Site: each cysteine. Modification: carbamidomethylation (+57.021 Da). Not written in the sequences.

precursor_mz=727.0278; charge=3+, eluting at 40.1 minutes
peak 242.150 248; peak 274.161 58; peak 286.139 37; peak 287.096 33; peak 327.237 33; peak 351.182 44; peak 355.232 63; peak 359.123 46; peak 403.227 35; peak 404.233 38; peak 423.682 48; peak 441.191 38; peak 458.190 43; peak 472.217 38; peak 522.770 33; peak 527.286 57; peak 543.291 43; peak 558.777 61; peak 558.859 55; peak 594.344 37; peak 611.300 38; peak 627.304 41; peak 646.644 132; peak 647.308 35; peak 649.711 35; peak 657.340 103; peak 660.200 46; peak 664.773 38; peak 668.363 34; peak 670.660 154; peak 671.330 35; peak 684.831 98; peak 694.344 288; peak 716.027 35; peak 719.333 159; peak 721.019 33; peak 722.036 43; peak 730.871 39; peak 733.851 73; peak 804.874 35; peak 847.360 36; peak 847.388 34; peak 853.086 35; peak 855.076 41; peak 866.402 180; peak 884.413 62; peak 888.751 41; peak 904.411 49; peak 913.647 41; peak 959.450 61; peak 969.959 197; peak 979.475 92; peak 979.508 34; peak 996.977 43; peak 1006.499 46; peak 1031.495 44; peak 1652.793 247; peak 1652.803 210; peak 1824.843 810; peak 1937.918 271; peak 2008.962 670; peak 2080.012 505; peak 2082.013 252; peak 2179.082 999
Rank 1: VAALGDWVNHHLFGSGDLDR
P(correct): 99%
Modified residues: none; Formula: C97H143N29O29; Calculated mass: 2178.0606 Da; Intensity explained: 54%; Protein match: IclR family HTH transcriptional regulator (CCNA_01888, A0A0H3C8F4); Position in protein: 70-89; Residues the ladder does not order: V8-N9, G14-D17, L18-R20
Fragment matches:
403.227  y3
719.333  y7
866.402  y8
979.475  y9
558.777  y10^2+
627.304  y11^2+
733.851  y13^2+
1652.793  y14
884.413  y15^2+
1824.843  y16
1937.918  y17
646.644  y17^3+
2008.962  y18
2080.012  y19
242.150  b3
355.232  b4
527.286  b6
657.340  b12^2+
730.871  b13^2+
904.411  y16-NH3^2+
1031.495  y19-H2O^2+
327.237  a4
721.019  precursor-H2O^3+
286.139  internal-LGD
472.217  internal-LGDW

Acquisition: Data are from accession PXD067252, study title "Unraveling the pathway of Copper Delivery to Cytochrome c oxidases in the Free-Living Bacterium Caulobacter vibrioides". The sample was obtained from Caulobacter vibrioides NA1000. Experimental condition: strain: NA1000; material: whole cells. Proteins were proteolysed with trypsin. Spectrometer: timsTOF Pro.